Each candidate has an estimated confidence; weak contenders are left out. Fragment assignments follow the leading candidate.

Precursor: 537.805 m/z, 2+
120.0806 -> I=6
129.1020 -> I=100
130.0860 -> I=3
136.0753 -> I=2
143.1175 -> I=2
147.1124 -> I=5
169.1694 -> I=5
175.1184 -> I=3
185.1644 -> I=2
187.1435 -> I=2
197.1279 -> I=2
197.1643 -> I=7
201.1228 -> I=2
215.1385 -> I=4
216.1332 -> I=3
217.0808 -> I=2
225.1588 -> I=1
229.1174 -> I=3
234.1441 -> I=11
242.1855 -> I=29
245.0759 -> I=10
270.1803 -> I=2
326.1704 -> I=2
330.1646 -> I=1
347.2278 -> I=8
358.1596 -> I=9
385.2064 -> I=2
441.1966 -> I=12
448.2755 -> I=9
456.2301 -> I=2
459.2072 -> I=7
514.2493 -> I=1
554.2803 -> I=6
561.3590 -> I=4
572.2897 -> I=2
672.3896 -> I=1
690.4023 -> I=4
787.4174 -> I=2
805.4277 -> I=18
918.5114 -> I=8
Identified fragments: 147.1124 (y1 +K) | 234.1441 (y2 +S) | 347.2278 (y3 +L) | 448.2755 (y4 +T) | 561.3590 (y5 +L) | 690.4023 (y6 +E) | 805.4277 (y7 +D) | 918.5114 (y8 +L) | 270.1803 (b2 +(cam)-VL) | 385.2064 (b3 +D) | 514.2493 (b4 +E) | 130.0860 (y1-NH3) | 216.1332 (y2-H2O) | 672.3896 (y6-H2O) | 787.4174 (y7-H2O) | 129.1020 (a1) | 242.1855 (a2) | 187.1435 (internal-LT-CO) | 197.1279 (internal-LT-H2O) | 201.1228 (internal-LS) | 215.1385 (internal-LT) | 217.0808 (internal-DE-CO) | 229.1174 (internal-LD) | 245.0759 (internal-DE) | 358.1596 (internal-LDE) | 459.2072 (internal-DELT)
Interpretation: (cam)-VLDELTLSK
Reliability: highly likely
Chemical formula: C47H83N11O17; Intensity explained: 82%; Backbone bonds with an ion: 8 of 8; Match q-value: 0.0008; From protein: Keratin, type I cytoskeletal 13 (KRT13, P13646); Location: 214-222; Protein's organism: Homo sapiens

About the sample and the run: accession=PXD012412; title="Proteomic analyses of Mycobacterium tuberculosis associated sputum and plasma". The study's record names Mycobacterium tuberculosis and Homo sapiens. Recorded for this sample: extract: FASP tryptic digest. The peptides come from proteins digested with trypsin. Instrument: Q Exactive (fragmentation by HCD).